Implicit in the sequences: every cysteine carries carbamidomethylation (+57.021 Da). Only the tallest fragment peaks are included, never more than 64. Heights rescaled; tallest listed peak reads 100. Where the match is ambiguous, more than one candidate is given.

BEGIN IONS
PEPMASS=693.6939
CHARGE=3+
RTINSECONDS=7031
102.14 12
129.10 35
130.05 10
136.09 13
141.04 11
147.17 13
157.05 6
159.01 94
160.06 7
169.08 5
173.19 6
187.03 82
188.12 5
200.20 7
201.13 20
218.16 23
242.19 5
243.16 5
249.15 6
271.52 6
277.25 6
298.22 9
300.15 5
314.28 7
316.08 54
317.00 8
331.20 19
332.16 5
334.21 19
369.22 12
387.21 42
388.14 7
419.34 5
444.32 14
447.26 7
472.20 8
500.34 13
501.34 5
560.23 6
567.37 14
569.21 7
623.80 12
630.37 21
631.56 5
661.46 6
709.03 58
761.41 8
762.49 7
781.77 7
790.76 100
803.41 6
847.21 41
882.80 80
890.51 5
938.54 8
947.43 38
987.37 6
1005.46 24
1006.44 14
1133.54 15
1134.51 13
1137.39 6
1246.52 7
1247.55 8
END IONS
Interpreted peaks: y1 +K at 147.17, y2 +A at 218.16, y3 +L at 331.20, y4 +I at 444.32, y6 +GE at 630.37, y7 +M at 761.41, y8 +E at 890.51, y9 +D at 1005.46, y10 +K at 1133.54, y10++ at 567.37, y11 +L at 1246.52, y11++ at 623.80, y13++ +GL at 709.03, y14++ +Y at 790.76, y15++ +L at 847.21, y16++ +A at 882.80, y17++ +E at 947.43, b2 +DA at 187.03, b3 +E at 316.08, b4 +A at 387.21, b5 +L at 500.34, y1-H2O at 129.10, y2-H2O at 200.20, y2-NH3 at 201.13, y3-NH3 at 314.28, b2-H2O at 169.08, b4-H2O at 369.22, a2 at 159.01, a5 at 472.20, imm. Y at 136.09, b4 iso1 at 388.14, b5 iso1 at 501.34, y6 iso1 at 631.56, y9 iso1 at 1006.44, y10 iso1 at 1134.51
Top candidate: DAEALYGLLKDEMGEILAK - 99%
Mods: none | Molecular formula: C92H151N21O31S | Calculated mass: 2078.0606 Da | Backbone bonds with an ion: 15 of 18

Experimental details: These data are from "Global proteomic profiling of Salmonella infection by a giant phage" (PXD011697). Species sampled: Salmonella phage SPN3US. Conditions of this sample: material: cells; medium: M9CA medium with glucose. The digestion used trypsin. Instrument of acquisition: Orbitrap Fusion Lumos. MS2 resolution: low (0.5 m/z tolerance).